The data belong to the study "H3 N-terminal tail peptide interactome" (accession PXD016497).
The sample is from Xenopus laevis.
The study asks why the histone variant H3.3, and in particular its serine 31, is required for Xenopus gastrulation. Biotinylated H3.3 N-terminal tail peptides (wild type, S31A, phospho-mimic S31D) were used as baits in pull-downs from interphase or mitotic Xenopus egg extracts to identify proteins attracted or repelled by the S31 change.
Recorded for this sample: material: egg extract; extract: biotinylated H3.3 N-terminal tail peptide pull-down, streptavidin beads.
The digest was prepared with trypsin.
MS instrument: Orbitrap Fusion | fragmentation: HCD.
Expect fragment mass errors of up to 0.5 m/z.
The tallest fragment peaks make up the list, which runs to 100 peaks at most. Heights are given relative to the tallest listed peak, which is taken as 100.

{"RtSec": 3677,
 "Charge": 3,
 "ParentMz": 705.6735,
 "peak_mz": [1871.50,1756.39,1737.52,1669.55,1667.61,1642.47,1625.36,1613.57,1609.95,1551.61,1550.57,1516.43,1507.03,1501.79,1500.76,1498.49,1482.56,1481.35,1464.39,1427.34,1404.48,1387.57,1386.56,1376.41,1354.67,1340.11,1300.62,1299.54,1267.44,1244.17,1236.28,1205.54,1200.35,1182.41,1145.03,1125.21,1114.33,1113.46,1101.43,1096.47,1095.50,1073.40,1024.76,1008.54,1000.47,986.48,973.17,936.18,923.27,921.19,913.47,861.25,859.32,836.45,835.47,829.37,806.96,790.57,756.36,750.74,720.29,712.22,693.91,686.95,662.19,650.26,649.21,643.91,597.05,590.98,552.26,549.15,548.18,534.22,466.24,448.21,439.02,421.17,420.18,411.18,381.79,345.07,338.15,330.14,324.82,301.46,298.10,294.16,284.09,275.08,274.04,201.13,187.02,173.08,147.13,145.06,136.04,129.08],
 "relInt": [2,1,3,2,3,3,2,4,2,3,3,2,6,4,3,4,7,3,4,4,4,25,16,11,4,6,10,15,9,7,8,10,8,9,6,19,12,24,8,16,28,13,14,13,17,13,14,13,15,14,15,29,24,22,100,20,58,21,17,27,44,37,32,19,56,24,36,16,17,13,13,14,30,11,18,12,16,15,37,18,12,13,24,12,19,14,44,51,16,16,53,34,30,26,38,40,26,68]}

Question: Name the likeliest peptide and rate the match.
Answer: SGEATGPESGFSFAKPVGDFK
Match confidence: secure

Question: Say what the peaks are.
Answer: {"y1-H2O": 129.08, "b2": 145.06, "y1": 147.13, "b3": 274.04, "y2": 294.16, "b4": 345.07, "y4-H2O": 448.21, "y4": 466.24, "y10++": 548.18, "y17+++": 590.98, "y6": 662.19, "y13++": 693.91, "y7": 790.57, "y15++": 806.96, "y16++": 835.47, "y8": 861.25, "y9": 1008.54, "y10": 1095.50, "y10 isotope": 1096.47, "y12": 1299.54, "y12 isotope": 1300.62, "y13": 1386.56, "b16": 1550.57, "b16 isotope": 1551.61, "y16": 1669.55}

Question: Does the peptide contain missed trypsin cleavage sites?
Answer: No missed cleavages.